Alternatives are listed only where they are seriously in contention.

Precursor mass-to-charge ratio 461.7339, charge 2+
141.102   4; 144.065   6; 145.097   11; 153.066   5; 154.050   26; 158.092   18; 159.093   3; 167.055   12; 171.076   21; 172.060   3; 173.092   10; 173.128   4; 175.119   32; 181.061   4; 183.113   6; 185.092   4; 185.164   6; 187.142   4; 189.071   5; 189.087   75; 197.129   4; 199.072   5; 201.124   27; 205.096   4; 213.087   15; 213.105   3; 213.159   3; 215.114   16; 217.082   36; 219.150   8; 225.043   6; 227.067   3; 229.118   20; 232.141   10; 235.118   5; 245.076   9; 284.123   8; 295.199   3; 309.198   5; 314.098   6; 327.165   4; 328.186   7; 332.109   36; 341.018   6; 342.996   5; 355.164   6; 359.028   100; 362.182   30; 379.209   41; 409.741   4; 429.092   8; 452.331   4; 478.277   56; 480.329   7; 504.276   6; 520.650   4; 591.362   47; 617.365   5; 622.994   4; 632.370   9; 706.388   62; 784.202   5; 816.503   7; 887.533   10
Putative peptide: SEDLVFGR - 0.99
Formula: C40H63N11O14 | Intensity explained: 59% | Bond coverage: 6 of 7 | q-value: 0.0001 | Protein's organism: Madurella mycetomatis | Order not shown by the fragments: S1-E2
Annotation:
158.092	y1-NH3
175.119	y1
185.164	int. LV-CO
189.087	a2
199.072	b2-H2O
201.124	int. DL-CO
205.096	int. FG
213.159	int. LV
215.114	y2-NH3
217.082	b2
227.067	int. ED-H2O
229.118	int. DL
232.141	y2
245.076	int. ED
314.098	b3-H2O
328.186	int. DLV
332.109	b3
362.182	y3-NH3
379.209	y3
478.277	y4
591.362	y5
706.388	y6

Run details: This sample is of Madurella mycetomatis origin. For digestion, trypsin was used. Note that the data were acquired on Q Exactive with HCD fragmentation.